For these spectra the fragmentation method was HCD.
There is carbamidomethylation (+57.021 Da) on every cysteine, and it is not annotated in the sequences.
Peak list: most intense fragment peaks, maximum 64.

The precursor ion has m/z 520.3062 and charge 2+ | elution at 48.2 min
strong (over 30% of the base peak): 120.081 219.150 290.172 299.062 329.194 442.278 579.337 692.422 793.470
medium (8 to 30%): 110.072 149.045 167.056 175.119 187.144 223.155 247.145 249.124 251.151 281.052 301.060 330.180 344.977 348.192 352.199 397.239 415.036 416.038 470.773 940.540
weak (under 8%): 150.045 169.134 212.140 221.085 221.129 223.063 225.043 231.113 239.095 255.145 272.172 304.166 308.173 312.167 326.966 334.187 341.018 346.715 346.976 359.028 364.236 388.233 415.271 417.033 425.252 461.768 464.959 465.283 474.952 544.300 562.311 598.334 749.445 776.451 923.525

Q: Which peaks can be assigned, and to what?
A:
mz,ion
175.12,y1+
272.17,y2+
329.19,y3+
442.28,y4+
579.34,y5+
290.17,y5++
692.42,y6+
346.72,y6++
793.47,y7+
397.24,y7++
940.54,y8+
470.77,y8++
247.15,b2+
348.19,b3+
598.33,b5+
255.15,y2-NH3+
312.17,y3-NH3+
425.25,y4-NH3+
562.31,y5-NH3+
776.45,y7-NH3+
388.23,y7-H2O++
461.77,y8-H2O++
330.18,b3-H2O+
219.15,a2+
221.13,internal FT-CO
223.16,internal IH-CO
231.11,internal FT-H2O
249.12,internal FT
251.15,internal IH
308.17,internal HLG
334.19,internal TIH-H2O
352.20,internal TIH
364.24,internal IHL
465.28,internal TIHL
110.07,H immonium
120.08,F immonium

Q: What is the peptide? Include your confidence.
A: VFTIHLGPR
Conf.: 0.99